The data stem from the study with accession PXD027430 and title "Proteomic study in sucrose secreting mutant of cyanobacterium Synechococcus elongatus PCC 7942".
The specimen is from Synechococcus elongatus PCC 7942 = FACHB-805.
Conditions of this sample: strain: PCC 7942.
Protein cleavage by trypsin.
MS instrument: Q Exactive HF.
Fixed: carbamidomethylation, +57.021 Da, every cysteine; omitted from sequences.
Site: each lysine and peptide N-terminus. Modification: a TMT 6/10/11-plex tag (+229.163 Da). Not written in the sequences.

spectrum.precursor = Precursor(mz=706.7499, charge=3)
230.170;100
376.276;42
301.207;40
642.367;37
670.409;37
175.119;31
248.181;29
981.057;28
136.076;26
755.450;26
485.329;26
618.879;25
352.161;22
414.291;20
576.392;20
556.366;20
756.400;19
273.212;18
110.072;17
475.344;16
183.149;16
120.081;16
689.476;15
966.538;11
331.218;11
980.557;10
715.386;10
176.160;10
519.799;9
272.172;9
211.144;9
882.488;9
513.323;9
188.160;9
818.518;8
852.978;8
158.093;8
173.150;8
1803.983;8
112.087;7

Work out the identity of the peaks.
376.276 (y1) | 475.344 (y2) | 576.392 (y3) | 689.476 (y4) | 818.518 (y5) | 618.879 (y8++) | 852.978 (y13++) | 301.207 (b1) | 414.291 (b2) | 485.329 (b3) | 556.366 (b4) | 670.409 (b5) | 882.488 (b7) | 519.799 (b8++) | 715.386 (b11++) | 273.212 (a1) | 112.087 (R-NH3 immonium) | 136.076 (Y immonium) | 230.170 (intact tag)

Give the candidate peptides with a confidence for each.
AIAANPDRVYELTVK
Reliability: 99%